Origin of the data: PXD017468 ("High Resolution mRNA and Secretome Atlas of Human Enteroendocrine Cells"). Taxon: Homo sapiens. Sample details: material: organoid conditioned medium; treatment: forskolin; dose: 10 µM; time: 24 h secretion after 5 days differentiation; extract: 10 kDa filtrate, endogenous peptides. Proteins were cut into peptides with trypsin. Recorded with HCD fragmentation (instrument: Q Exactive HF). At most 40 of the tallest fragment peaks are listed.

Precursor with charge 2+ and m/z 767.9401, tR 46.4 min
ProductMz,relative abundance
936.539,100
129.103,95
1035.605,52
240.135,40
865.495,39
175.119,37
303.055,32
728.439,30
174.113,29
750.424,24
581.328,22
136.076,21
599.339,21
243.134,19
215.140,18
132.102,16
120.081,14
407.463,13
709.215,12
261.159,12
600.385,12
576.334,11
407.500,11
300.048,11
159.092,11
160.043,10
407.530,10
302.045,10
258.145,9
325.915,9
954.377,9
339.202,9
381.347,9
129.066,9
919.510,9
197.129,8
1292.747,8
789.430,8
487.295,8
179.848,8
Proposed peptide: ELEKVAHQLQALR, probability 99%
Modified residues: none
Calculated monoisotopic mass: 1533.8627 Da
Precursor mass error: +1.9 ppm
Share of listed intensity explained: 52%
Cleavages seen: 8 of 12
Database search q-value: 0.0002
Organism: Homo sapiens
Cleavage: one end was not made by the enzyme
Stretches of unproven order: E1-L2, E3-K4, Q10-L12
Peak assignments:
mz,ion
175.119,y1
487.295,y4
600.385,y5
728.439,y6
865.495,y7
936.539,y8
1035.605,y9
1292.747,y11
243.134,b2
599.339,b5
919.510,y8-NH3
581.328,b5-H2O
789.430,b7-H2O
215.140,a2
240.135,internal EK-H2O
258.145,internal EK